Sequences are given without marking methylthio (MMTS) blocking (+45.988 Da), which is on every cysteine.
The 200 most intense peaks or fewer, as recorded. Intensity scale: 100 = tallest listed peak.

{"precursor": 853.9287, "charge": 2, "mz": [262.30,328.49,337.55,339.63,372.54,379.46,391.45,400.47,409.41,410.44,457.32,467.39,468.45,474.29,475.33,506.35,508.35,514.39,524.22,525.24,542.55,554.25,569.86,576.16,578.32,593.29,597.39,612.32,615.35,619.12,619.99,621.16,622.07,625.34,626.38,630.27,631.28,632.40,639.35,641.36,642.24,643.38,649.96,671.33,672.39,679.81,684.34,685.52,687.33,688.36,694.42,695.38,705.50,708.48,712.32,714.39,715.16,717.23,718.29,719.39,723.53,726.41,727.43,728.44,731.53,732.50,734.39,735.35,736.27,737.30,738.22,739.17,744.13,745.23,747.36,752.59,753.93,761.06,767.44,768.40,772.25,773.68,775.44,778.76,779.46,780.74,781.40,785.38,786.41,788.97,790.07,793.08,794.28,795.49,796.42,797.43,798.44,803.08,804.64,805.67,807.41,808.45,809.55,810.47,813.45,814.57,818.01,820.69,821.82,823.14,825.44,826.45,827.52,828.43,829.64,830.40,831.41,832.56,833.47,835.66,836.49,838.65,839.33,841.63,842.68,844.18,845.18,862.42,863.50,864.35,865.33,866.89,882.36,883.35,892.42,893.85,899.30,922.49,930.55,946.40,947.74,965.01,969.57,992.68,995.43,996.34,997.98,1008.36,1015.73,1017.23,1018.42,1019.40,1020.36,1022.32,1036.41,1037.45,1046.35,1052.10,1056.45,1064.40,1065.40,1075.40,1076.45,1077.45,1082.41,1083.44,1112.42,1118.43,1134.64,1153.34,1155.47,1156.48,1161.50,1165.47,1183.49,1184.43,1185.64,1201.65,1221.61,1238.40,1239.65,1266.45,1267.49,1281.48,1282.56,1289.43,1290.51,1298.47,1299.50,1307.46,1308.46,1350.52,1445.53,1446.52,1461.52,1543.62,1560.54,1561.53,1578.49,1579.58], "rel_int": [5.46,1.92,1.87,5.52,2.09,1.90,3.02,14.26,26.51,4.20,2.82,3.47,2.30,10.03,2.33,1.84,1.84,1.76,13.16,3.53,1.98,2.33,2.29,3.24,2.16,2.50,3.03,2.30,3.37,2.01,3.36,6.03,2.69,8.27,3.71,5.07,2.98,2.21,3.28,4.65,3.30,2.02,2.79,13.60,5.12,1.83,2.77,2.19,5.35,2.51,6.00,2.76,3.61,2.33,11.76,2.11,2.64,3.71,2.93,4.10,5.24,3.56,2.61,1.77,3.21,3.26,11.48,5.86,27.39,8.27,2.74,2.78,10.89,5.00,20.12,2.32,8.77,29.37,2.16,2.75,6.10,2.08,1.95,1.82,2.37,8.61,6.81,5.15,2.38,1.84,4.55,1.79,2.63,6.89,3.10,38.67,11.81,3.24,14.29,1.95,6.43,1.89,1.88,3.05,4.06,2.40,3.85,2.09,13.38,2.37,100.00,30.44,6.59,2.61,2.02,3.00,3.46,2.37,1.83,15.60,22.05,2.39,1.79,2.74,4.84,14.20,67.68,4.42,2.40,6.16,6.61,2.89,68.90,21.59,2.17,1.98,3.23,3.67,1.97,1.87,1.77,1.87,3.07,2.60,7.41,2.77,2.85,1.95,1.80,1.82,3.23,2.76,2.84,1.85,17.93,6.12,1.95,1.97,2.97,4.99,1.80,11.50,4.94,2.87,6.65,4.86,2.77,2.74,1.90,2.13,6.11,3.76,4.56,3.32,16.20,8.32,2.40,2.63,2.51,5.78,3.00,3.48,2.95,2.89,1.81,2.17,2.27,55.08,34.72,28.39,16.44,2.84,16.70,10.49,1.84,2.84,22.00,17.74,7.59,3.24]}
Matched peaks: [(524.22, "y(4)"), (671.33, "y(5) +F"), (882.36, "y(7) +PN"), (995.43, "y(8) +L"), (1082.41, "y(9) +S"), (1153.34, "y(10) +A"), (1307.46, "y(12) +PG"), (761.06, "y(14)++ +GR"), (804.64, "y(15)++ +S"), (554.25, "b(6)"), (625.34, "b(7) +A"), (712.32, "b(8) +S"), (825.44, "b(9) +L"), (922.49, "b(10) +P"), (1036.41, "b(11) +N"), (1183.49, "b(12) +F"), (1298.47, "b(13) +D"), (1445.53, "b(14) +F"), (1560.54, "b(15) +D"), (780.74, "b(15)++"), (1064.40, "y(9)-H2O"), (807.41, "b(9)-H2O"), (1018.42, "b(11)-H2O"), (1165.47, "b(12)-H2O"), (1281.48, "b(13)-NH3"), (1543.62, "b(15)-NH3"), (845.18, "prec-H2O++"), (525.24, "y(4) 13C"), (626.38, "b(7) 13C"), (672.39, "y(5) 13C"), (826.45, "b(9) 13C"), (883.35, "y(7) 13C"), (996.34, "y(8) 13C"), (1037.45, "b(11) 13C"), (1083.44, "y(9) 13C"), (1184.43, "b(12) 13C"), (1282.56, "b(13)-NH3 13C"), (1299.50, "b(13) 13C"), (1308.46, "y(12) 13C"), (1446.52, "b(14) 13C"), (1561.53, "b(15) 13C")]
Possible identities: {"VSGRPGASLPNFDFDK": "very strong"}
Modified residues: none; Molecular formula: C76H115N21O24; Mass error: +0.3 ppm; Bond coverage: 13 of 15; Source protein: Pyruvate carboxylase (BEMITA_LOCUS11534, A0A7S5HG27); Location: 987-1002; Taxon: Bemisia tabaci; Precursor neutral mass: 1705.843 Da; Residues whose order the peaks leave open: G3-R4, P5-G6

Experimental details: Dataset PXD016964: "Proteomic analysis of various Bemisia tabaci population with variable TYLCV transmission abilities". The biological material was derived from Bemisia tabaci. Sample conditions: material: whole adult insects; medium: cotton seedlings. For digestion, trypsin was used. Which instrument? LTQ Orbitrap Velos. Fragment masses are of low resolution, good to about 0.5 m/z.